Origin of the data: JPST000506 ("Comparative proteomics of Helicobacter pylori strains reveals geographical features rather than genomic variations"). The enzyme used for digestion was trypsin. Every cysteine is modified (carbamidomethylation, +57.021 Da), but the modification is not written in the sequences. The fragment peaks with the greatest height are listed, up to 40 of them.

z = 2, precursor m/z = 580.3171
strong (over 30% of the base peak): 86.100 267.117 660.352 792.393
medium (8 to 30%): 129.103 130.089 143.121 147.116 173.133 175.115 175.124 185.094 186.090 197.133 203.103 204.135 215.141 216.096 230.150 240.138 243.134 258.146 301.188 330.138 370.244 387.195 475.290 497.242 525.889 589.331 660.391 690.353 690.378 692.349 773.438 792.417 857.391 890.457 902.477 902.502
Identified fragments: 147.12 is y1 +K, 475.29 is y4 +SQI, 589.33 is y5 +N, 773.44 is y7 +LA, 902.50 is y8 +E, 258.15 is b3 +SGI, 387.20 is b4 +E, 129.10 is y1-H2O, 130.09 is y1-NH3, 370.24 is y3-H2O, 240.14 is b3-H2O, 230.15 is a3, 86.10 is imm L/I
Suggested sequence: SGIELANSQIK 0.90
Modified residues: none | Chemical formula: C49H86N14O18 | Mass error: -4.1 ppm | Matched intensity: 40% | Backbone bonds with an ion: 5 of 10 | Residues the ladder does not order: S1-I3, L5-A6, S8-I10